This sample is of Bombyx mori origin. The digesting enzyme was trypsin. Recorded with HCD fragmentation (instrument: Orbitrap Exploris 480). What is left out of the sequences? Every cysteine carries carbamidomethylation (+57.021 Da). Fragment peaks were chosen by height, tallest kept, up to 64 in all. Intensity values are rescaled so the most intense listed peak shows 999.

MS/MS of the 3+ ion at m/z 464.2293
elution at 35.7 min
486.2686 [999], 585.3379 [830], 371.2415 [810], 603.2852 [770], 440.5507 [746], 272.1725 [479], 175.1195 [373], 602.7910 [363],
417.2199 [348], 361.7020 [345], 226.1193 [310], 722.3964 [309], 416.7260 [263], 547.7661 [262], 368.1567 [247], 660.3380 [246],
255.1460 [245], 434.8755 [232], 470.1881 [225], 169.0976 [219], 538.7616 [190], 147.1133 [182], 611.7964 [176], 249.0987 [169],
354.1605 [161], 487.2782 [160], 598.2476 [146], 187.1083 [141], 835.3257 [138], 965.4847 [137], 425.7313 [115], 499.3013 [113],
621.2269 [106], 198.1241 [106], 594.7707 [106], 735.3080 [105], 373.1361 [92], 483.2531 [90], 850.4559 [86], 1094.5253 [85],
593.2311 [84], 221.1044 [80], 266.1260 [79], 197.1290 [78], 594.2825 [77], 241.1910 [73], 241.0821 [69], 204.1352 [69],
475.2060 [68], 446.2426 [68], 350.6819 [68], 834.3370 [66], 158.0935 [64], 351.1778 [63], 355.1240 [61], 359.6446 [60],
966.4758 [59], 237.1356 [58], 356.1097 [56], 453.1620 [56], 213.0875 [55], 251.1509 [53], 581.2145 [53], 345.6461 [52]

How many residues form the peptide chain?
The peptide is 12 residues long.

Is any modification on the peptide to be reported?
No modification to report.

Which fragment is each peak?
y1 +R = 175.1195; y2 +P = 272.1725; y3 +V = 371.2415; y4 +D = 486.2686; y5 +V = 585.3379; y6 +H = 722.3964; y6^2 = 361.7020; y7 +Q = 850.4559; y7^2 = 425.7313; y8 +D = 965.4847; y9 +E = 1094.5253; y9^2 = 547.7661; y10^2 +Q = 611.7964; y11^3 +P = 440.5507; b2 +AP = 169.0976; y1-NH3 = 158.0935; y2-NH3 = 255.1460; y7-H2O^2 = 416.7260; y7-NH3^2 = 417.2199; y9-H2O^2 = 538.7616; y10-H2O^2 = 602.7910; y10-NH3^2 = 603.2852; internal VP = 197.1290; internal PQ-CO = 198.1241; internal PQ = 226.1193; internal HV = 237.1356; internal QH = 266.1260; internal QED-H2O = 355.1240; internal QED = 373.1361; internal PQED = 470.1881; internal PQEDQ = 598.2476; internal PQEDQH = 735.3080

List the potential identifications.
APQEDQHVDVPR
Conf.: 0.99